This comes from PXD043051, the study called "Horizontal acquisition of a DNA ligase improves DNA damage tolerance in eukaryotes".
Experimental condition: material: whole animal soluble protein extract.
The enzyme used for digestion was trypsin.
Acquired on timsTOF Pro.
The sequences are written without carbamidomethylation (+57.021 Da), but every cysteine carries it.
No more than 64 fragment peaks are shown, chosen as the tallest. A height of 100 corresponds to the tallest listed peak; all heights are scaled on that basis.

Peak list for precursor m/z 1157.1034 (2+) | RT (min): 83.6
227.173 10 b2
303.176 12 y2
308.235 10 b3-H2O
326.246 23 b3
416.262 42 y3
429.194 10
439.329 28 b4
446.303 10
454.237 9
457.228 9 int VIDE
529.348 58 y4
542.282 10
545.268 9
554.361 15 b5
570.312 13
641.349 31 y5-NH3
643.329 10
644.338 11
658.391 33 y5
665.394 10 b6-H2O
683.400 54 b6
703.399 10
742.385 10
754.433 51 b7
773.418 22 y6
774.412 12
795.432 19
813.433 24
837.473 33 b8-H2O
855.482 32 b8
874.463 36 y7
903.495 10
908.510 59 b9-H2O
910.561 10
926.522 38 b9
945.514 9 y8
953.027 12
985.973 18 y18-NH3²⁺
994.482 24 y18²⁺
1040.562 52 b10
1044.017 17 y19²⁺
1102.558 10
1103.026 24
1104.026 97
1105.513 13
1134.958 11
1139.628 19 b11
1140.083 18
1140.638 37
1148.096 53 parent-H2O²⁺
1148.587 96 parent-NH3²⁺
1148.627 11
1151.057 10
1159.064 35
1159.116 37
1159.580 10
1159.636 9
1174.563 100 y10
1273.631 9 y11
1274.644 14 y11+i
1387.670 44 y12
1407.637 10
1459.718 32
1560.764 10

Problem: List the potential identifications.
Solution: ILVIDEATANVDNATDELIQR
Confidence: firm, 99%

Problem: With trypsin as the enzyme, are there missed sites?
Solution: Zero.